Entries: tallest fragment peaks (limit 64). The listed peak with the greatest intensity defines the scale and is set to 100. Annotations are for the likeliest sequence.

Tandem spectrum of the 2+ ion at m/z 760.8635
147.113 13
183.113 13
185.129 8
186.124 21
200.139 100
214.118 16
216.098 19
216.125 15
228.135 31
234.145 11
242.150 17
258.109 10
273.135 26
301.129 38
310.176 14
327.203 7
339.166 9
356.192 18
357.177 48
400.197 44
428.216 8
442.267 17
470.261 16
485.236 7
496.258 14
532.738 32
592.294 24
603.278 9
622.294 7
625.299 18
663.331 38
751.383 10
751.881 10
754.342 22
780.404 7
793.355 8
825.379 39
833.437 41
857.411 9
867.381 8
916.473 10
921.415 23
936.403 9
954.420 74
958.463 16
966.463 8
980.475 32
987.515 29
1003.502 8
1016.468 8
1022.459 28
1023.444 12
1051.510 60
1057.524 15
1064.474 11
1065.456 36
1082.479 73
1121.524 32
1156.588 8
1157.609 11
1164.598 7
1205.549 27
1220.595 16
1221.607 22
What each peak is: [(273.135, "a2"), (301.129, "b2"), (400.197, "b3"), (793.355, "y6"), (857.411, "y8-CH4SO"), (921.415, "y8"), (958.463, "y9-CH4SO"), (1022.459, "y9"), (1057.524, "y10-CH4SO"), (1121.524, "y10"), (1220.595, "y11"), (1221.607, "y11 M+1")]
Top hit: NWVVTGADDM[+15.9949]QIR 90%
Calculated mass: 1519.7089 Da | Error: +2.3 ppm | Explained intensity: 20% | Bond coverage: 5 of 12 | Taxon: Bos taurus | Precursor neutral mass: 1519.712 Da
Looks chimeric with: ADIGIAM[+15.9949]GIAGSDVSK, charge 2, m/z 760.89; its peaks: y1 147.113, y2 234.145, b4 357.177, b5 470.261, y6 592.294, y7 663.331, y9 833.437, y10 980.475, y11 1051.510, y12 1164.598

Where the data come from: The sample derives from Bos taurus. Sample details: material: hypothalamic arcuate nucleus. Enzyme: trypsin. Recorded with HCD fragmentation (instrument: Q Exactive HF).